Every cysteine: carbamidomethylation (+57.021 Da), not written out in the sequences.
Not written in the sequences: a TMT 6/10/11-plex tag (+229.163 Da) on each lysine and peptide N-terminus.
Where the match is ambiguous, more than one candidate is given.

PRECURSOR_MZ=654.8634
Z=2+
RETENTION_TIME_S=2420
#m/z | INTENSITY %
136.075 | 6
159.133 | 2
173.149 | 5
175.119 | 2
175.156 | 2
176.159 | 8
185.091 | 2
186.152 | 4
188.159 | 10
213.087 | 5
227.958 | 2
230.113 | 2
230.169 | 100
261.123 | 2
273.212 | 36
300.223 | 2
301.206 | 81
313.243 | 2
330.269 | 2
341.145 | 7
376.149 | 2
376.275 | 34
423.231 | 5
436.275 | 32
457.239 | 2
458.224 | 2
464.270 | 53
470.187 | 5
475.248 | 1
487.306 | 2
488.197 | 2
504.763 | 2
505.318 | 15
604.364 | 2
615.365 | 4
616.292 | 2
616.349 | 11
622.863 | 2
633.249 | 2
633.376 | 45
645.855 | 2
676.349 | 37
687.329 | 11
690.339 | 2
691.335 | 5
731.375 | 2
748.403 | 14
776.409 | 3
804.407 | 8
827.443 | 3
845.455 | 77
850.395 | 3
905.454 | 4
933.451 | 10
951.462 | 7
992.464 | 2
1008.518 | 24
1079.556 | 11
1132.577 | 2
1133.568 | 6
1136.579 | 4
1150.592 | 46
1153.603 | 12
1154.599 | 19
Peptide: AYPDQEK
Match probability: 99%
Elemental formula: C53[13C]8H95N11[15N]2O18
From protein: Serine/threonine-protein phosphatase Pgam5, mitochondrial (Pgam5, O46084)
Explained peaks: [(136.075, "immonium Y"), (185.091, "internal PD-CO"), (213.087, "internal PD"), (230.169, "whole tag"), (261.123, "internal YP"), (273.212, "a1"), (301.206, "b1"), (341.145, "internal PDQ"), (376.149, "internal YPD"), (376.275, "y1"), (423.231, "y5 2+"), (436.275, "a2"), (464.270, "b2"), (470.187, "internal PDQE"), (487.306, "y2-H2O"), (504.763, "y6 2+"), (505.318, "y2"), (615.365, "y3-H2O"), (616.349, "y3-NH3"), (633.376, "y3"), (645.855, "precursor-H2O 2+"), (676.349, "b4"), (731.375, "y4-NH3"), (748.403, "y4"), (776.409, "a5"), (804.407, "b5"), (827.443, "y5-H2O"), (845.455, "y5"), (905.454, "a6"), (933.451, "b6"), (1008.518, "y6")]

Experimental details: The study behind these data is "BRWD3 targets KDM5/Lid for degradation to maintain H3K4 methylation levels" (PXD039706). Species of origin: Drosophila melanogaster. Proteolytic enzyme: trypsin. Fragmentation was carried out by HCD, with Orbitrap Fusion as the instrument.